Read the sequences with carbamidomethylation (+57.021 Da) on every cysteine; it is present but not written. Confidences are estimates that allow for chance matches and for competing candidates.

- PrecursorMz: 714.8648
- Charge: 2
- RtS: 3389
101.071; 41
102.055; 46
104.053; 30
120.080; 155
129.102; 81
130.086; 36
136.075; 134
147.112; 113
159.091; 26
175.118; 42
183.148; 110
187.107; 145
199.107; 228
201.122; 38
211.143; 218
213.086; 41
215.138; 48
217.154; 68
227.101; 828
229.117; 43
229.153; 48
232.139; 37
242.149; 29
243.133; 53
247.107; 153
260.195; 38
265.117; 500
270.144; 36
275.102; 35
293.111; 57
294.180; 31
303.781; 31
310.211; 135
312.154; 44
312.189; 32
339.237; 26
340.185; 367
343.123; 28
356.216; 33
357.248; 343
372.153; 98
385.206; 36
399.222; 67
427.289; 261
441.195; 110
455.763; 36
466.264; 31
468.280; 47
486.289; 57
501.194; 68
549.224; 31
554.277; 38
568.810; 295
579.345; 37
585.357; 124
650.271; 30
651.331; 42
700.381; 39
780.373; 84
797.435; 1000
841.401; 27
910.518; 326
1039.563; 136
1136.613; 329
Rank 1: EYPELPDVEPLK (high)
Modifications: none | Chemical formula: C66H101N13O22 | Monoisotopic mass: 1427.7184 Da | Error: -2.4 ppm | Matched intensity: 79% | Source protein: Natterin-4-like (LOC116306141, A0A6P8IY19) | Measured neutral mass: 1427.715 Da | Order not fixed by the main ion series: E1-Y2
Peak annotations: 147.112 is y1, 260.195 is y2, 357.248 is y3, 486.289 is y4, 585.357 is y5, 700.381 is y6, 797.435 is y7, 399.222 is y7^2, 910.518 is y8, 455.763 is y8^2, 1039.563 is y9, 1136.613 is y10, 568.810 is y10^2, 293.111 is b2, 129.102 is y1-H2O, 130.086 is y1-NH3, 339.237 is y3-H2O, 468.280 is y4-H2O, 275.102 is b2-H2O, 372.153 is b3-H2O, 501.194 is b4-H2O, 102.055 is a1, 265.117 is a2, 183.148 is internal-LP-CO, 199.107 is internal-PE-CO, 201.122 is internal-VE-CO, 211.143 is internal-LP, 213.086 is internal-PD, 215.138 is internal-EL-CO, 227.101 is internal-PE, 229.117 is internal-VE, 243.133 is internal-EL, 312.154 is internal-PDV, 340.185 is internal-PEL, 441.195 is internal-PDVE, 651.331 is internal-PELPDV, 136.075 is Y immonium

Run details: Sample origin: Actinia fragacea. Recorded for this sample: extract: SDT buffer protein extract, trypsin digest. enzyme=trypsin. Fragmentation: HCD; instrument: Q Exactive HF.